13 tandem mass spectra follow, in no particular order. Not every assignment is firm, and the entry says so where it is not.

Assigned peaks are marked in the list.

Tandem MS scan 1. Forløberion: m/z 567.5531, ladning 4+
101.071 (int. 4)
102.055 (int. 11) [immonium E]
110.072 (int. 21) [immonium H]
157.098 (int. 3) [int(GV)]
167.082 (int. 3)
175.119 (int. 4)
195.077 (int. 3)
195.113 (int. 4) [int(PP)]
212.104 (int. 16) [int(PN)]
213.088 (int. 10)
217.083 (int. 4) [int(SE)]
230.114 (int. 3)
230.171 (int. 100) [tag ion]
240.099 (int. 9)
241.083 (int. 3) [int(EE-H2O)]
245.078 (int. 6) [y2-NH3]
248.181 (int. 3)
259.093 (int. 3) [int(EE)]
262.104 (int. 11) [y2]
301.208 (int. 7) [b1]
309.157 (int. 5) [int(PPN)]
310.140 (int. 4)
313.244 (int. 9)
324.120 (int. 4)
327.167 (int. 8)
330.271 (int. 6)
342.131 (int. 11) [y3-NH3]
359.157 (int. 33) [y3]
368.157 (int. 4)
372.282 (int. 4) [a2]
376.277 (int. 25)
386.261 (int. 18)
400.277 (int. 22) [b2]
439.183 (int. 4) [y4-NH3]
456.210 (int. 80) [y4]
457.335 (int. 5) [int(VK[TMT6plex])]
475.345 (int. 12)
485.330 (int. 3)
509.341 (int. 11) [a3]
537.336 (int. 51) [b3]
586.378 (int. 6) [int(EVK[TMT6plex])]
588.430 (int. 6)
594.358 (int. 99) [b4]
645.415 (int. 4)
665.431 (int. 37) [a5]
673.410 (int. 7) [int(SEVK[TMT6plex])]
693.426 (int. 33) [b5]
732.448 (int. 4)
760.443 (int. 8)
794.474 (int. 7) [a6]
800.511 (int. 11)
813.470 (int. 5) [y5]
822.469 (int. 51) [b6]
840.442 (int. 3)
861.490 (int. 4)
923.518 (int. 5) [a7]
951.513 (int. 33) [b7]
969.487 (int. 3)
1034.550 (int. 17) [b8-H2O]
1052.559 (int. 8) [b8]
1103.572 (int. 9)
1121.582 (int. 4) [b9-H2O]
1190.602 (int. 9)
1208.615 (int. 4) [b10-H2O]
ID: [TMT6plex]-AVHGVEETSSEVK[TMT6plex]PPNE - high

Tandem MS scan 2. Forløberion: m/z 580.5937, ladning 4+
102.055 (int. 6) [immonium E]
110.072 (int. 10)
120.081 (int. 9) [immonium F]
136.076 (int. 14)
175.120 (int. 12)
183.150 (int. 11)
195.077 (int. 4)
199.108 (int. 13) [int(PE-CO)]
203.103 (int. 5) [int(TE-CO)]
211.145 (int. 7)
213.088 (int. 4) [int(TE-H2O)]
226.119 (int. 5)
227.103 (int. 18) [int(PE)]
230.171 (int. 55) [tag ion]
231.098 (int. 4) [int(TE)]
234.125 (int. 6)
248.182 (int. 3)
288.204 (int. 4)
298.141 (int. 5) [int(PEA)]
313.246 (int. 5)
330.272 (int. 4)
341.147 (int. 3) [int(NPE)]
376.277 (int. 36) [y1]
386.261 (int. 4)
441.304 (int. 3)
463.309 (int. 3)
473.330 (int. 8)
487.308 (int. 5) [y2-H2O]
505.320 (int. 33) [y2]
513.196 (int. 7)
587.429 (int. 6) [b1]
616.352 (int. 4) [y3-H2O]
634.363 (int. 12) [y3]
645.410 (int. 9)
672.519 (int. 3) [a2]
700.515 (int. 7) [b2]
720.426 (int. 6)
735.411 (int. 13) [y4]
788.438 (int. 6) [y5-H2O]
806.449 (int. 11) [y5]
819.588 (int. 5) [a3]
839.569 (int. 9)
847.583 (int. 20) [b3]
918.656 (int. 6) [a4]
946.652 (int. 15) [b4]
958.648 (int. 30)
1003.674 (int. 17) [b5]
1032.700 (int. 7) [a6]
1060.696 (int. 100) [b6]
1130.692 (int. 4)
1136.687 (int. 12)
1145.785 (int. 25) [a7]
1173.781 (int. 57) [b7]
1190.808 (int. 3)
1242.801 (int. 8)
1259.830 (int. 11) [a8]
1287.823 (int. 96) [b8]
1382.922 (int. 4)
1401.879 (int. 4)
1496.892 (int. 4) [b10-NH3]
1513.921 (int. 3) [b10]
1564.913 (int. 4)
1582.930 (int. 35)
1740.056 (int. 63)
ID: [TMT6plex]-K[TMT6plex]IFVGGLNPEATEEK[TMT6plex] - high

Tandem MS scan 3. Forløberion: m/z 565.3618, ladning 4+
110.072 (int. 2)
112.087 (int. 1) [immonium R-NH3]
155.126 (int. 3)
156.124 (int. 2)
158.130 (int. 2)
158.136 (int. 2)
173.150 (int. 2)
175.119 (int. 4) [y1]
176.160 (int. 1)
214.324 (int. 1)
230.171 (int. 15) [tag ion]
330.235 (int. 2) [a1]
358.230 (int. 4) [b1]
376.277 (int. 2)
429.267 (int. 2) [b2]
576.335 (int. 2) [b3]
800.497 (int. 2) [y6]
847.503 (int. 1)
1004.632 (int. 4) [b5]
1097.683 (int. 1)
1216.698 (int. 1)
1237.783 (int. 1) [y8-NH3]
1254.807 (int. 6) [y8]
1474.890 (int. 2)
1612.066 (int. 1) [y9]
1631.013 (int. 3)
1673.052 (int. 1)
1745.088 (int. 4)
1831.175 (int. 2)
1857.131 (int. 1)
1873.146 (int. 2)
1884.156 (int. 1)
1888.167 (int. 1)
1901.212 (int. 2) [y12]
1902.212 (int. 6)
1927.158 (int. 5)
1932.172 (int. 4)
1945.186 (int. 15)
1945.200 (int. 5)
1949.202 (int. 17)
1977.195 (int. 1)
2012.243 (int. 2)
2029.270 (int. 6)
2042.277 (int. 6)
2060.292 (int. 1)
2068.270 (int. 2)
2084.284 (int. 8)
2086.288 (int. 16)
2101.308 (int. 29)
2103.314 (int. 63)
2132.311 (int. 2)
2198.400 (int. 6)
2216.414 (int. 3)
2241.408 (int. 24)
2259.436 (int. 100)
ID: [TMT6plex]-QAFAK[TMT6plex]PK[TMT6plex]GPGGK[TMT6plex]R - fairly high

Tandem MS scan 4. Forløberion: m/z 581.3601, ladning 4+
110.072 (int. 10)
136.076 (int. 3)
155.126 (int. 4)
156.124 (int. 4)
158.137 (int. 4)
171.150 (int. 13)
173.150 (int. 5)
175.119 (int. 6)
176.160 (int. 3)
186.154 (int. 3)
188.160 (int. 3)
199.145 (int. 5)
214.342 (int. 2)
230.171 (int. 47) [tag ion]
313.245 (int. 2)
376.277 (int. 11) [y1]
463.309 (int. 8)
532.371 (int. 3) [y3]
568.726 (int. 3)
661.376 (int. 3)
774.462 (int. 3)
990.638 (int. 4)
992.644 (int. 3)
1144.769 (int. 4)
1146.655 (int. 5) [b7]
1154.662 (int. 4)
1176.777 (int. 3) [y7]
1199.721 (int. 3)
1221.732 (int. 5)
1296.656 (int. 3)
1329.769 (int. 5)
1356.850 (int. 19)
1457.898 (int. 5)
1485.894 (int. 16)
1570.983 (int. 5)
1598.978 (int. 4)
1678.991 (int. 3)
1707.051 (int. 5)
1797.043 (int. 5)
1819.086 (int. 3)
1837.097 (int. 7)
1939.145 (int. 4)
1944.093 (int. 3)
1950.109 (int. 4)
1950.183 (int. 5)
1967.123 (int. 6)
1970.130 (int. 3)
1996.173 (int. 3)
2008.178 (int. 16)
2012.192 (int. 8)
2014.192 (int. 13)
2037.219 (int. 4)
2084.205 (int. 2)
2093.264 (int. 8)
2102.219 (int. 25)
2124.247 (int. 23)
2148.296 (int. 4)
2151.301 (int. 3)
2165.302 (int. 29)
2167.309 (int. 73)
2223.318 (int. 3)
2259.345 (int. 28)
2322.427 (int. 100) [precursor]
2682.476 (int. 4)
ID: [TMT6plex]-GSTNAK[TMT6plex]ELSSK[TMT6plex]GVK[TMT6plex] - low

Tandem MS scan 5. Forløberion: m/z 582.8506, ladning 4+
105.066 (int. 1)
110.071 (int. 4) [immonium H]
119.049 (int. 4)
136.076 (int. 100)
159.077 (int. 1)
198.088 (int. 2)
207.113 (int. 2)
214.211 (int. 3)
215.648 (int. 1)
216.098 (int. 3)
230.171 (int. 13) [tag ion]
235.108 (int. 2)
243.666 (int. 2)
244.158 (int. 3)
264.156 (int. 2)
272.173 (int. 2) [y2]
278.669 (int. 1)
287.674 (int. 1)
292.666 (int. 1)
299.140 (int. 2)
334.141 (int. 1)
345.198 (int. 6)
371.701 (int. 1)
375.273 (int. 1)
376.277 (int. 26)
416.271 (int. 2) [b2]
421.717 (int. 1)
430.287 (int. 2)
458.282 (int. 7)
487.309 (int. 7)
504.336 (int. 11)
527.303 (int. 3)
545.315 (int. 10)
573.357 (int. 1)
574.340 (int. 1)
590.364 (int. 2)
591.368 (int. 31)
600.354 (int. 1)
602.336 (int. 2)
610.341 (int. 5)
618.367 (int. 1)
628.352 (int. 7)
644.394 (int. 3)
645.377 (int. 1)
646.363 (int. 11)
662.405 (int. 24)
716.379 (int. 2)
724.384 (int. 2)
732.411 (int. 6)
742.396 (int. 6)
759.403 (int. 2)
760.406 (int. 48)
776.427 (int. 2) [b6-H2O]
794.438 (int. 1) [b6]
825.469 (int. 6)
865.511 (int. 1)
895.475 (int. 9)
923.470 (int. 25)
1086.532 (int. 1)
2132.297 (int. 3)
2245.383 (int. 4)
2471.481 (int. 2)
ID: [TMT6plex]-VSPHSGVVALTK[TMT6plex]PVPEPR - low

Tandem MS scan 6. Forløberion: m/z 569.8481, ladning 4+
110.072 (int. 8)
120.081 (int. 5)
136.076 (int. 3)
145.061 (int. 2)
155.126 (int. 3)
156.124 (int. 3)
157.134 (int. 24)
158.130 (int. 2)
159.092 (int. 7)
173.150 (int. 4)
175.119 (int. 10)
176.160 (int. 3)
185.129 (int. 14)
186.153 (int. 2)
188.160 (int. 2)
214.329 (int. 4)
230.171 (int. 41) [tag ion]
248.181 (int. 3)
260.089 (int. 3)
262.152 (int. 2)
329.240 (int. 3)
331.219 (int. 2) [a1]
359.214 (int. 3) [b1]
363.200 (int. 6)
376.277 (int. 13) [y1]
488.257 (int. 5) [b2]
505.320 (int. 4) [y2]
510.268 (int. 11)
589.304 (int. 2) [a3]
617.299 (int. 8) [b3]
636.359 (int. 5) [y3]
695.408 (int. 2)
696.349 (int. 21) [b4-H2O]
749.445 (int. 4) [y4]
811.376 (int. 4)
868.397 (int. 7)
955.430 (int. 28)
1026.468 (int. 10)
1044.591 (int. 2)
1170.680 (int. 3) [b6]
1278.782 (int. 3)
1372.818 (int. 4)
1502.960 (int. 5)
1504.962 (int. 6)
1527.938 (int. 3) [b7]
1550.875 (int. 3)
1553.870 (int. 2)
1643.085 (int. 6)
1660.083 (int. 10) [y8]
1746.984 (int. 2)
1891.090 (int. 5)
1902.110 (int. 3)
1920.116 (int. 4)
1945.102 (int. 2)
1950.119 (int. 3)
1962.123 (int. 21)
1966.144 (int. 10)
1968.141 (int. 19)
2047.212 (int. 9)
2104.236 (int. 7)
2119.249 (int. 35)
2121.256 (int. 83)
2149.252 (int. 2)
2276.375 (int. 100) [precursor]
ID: [TMT6plex]-EEEPVK[TMT6plex]K[TMT6plex]IMEK[TMT6plex] - fairly high

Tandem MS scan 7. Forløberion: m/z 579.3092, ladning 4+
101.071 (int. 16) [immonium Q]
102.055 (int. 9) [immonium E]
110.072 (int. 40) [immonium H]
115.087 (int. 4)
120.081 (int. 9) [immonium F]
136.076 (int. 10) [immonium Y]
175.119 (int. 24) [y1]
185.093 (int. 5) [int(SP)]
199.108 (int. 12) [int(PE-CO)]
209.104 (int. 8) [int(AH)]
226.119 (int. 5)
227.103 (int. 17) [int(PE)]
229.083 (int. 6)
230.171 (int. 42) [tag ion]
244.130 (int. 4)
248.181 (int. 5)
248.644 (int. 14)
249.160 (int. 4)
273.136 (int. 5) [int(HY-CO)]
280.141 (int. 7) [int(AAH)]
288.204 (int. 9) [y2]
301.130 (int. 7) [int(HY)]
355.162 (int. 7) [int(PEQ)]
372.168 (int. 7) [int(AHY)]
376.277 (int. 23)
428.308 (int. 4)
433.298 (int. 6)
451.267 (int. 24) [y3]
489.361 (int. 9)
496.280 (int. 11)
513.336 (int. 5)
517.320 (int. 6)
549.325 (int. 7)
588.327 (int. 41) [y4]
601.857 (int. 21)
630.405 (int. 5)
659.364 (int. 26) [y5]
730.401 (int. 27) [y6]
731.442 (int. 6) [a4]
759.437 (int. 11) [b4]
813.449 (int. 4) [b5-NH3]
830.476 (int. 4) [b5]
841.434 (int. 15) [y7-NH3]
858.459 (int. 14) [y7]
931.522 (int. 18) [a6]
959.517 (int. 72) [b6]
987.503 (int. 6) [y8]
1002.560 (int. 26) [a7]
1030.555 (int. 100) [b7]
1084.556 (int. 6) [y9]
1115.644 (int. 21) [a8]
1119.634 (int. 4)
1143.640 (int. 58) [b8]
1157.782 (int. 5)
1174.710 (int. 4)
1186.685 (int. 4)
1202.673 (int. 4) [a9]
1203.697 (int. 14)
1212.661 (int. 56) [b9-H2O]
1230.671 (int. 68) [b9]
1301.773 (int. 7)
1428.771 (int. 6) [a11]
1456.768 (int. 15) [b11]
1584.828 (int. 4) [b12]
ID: [TMT6plex]-RFPEAEALSPEQAAHYLR - high

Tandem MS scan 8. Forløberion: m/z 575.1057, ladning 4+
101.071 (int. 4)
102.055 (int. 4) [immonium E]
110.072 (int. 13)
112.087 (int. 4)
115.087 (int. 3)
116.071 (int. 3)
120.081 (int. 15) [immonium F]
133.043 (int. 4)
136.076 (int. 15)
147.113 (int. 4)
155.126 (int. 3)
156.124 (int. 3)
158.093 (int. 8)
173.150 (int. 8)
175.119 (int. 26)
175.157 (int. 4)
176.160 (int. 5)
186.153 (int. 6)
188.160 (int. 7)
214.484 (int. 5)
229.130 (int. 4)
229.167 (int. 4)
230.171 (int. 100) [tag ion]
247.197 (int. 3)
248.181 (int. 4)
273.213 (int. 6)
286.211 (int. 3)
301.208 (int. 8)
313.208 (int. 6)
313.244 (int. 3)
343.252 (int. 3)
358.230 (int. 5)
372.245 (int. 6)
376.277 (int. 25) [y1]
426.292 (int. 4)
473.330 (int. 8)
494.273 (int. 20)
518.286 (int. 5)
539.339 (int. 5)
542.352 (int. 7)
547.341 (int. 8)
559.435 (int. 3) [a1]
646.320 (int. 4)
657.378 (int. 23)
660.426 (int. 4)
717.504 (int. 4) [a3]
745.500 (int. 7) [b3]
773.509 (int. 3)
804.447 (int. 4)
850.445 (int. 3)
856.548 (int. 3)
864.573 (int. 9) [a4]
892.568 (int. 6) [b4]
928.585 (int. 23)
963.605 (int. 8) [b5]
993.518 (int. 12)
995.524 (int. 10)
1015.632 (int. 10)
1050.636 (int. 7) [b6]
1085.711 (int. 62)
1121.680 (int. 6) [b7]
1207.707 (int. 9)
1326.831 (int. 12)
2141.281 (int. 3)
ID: [TMT6plex]-K[TMT6plex]ASFASASAEVGK[TMT6plex]K[TMT6plex] - fairly high

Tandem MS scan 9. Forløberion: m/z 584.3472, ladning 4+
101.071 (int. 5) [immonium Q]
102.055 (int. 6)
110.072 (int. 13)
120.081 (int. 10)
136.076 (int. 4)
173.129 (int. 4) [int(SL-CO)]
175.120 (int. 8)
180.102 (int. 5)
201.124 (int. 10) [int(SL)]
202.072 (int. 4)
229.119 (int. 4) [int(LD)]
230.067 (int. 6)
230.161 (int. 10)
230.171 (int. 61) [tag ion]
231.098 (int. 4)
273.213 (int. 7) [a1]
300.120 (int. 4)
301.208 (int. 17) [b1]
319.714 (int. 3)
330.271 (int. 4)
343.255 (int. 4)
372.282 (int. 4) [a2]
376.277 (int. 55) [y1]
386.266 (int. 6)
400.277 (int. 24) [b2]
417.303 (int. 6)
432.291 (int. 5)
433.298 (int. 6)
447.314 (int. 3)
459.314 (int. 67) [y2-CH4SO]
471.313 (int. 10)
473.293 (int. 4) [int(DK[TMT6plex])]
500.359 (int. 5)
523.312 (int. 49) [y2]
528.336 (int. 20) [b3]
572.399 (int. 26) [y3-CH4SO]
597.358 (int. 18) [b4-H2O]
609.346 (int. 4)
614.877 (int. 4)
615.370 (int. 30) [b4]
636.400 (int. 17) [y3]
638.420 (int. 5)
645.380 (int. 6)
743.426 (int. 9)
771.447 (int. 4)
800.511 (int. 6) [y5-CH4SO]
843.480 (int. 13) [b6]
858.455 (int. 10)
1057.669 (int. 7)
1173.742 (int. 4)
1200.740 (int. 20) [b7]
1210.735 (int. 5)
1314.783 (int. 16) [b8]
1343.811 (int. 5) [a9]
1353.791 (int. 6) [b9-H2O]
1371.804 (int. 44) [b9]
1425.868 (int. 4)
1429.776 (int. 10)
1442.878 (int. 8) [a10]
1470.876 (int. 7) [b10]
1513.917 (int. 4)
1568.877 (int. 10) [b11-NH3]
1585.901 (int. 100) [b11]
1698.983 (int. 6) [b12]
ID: [TMT6plex]-AVQSLDK[TMT6plex]NGVDLLM[Oxidation]K[TMT6plex] - high

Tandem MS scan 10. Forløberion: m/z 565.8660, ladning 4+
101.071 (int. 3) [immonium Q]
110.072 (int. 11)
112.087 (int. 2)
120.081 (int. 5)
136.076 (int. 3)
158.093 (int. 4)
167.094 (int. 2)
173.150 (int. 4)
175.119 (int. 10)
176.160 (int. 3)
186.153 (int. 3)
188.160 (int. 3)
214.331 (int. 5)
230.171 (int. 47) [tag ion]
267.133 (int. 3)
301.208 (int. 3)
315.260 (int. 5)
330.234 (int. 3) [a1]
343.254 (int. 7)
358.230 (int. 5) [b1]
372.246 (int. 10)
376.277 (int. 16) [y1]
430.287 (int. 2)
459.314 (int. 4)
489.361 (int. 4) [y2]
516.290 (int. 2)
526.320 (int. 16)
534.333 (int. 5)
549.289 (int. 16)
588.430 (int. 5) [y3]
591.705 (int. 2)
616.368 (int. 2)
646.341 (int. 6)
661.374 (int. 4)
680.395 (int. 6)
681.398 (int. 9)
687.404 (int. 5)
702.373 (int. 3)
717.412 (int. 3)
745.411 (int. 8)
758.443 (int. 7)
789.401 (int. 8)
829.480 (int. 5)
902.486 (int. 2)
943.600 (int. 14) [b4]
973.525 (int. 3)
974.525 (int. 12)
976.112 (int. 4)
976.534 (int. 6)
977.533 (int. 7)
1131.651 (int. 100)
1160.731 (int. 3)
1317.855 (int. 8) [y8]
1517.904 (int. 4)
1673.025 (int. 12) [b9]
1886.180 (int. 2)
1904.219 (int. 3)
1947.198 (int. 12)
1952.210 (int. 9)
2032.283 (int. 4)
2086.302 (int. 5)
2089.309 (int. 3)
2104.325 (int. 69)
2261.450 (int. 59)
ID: [TMT6plex]-QLK[TMT6plex]DGISK[TMT6plex]DVLK[TMT6plex] - fairly high

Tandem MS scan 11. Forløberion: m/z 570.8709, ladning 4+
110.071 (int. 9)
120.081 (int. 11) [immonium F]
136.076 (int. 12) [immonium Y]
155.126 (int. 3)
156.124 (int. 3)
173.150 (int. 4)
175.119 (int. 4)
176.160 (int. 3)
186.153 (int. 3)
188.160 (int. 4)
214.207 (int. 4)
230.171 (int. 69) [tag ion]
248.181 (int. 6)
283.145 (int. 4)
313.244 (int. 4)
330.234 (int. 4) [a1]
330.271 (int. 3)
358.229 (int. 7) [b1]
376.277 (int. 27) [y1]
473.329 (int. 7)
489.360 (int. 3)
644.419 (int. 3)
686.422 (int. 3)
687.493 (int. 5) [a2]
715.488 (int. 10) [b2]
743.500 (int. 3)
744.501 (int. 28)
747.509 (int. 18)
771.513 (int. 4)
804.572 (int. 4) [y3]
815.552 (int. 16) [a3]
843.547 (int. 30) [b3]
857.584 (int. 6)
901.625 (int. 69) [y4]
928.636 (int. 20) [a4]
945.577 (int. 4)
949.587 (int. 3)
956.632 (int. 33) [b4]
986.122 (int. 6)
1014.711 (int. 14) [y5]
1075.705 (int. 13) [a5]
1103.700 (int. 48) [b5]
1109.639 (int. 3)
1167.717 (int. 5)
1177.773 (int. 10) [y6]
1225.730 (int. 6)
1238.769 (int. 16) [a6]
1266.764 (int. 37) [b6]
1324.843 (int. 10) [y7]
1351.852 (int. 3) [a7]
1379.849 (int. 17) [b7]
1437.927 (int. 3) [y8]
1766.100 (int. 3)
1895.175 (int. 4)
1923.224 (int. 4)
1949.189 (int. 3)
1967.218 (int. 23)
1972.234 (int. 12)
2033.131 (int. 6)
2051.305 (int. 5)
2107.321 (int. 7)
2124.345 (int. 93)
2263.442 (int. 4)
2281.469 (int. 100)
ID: [TMT6plex]-QK[TMT6plex]QLFYLPAK[TMT6plex]K[TMT6plex] - high

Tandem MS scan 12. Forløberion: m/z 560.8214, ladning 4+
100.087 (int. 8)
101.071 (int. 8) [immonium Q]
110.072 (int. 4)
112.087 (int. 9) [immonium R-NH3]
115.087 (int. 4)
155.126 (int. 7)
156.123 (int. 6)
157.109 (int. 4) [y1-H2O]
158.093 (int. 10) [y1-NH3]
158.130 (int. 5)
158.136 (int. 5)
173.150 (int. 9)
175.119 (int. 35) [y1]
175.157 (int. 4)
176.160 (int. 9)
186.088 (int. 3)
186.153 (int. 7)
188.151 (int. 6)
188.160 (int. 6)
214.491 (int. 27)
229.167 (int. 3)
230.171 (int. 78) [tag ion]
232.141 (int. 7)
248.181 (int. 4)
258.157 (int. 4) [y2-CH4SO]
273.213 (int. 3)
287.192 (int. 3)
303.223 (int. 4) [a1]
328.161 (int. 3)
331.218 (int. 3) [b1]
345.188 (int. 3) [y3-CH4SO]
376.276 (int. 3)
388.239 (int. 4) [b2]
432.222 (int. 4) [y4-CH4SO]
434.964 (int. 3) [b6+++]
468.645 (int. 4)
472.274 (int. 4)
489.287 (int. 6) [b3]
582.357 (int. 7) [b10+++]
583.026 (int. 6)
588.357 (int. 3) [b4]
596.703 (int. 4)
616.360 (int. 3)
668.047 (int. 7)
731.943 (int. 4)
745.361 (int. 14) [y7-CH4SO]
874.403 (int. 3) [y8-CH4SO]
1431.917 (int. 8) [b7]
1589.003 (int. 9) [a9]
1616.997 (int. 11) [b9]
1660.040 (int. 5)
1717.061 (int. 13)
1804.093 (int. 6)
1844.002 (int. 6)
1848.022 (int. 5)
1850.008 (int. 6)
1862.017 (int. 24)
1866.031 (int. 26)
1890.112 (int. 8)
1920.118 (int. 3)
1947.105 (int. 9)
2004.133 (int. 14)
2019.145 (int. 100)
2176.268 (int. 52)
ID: [TMT6plex]-TGTVK[TMT6plex]K[TMT6plex]EGQQSSM[Oxidation]R - fairly high

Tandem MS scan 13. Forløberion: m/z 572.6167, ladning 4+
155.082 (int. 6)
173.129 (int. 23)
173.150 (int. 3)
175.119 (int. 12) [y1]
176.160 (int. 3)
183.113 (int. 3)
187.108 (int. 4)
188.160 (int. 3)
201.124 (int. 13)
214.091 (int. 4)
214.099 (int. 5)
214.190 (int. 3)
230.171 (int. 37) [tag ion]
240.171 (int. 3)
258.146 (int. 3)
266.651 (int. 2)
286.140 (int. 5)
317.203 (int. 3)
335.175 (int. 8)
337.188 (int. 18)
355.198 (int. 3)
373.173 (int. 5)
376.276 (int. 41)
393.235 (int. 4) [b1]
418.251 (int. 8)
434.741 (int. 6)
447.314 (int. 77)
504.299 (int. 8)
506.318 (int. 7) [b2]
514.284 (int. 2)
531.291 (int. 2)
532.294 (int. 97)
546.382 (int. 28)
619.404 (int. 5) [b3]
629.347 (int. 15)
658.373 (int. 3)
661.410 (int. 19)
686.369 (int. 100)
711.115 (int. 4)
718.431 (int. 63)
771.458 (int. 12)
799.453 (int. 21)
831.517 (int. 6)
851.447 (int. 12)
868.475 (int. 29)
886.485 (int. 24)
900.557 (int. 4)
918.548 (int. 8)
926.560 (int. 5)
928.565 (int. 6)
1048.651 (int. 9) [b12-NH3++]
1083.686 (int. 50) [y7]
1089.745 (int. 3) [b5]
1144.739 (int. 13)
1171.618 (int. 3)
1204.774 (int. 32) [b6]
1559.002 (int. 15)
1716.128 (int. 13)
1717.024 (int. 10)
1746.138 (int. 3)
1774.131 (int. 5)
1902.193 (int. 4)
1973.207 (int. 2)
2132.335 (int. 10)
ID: [TMT6plex]-YLILK[TMT6plex]DPNK[TMT6plex]QVIR - fairly high

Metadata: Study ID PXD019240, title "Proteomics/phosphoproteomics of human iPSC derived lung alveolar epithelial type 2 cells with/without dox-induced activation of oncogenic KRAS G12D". Biological source: Homo sapiens. Enzyme used for proteolysis: trypsin. MS used: Q Exactive HF-X. Fragment m/z values are singly charged equivalents where a charge could be assigned, and as recorded otherwise.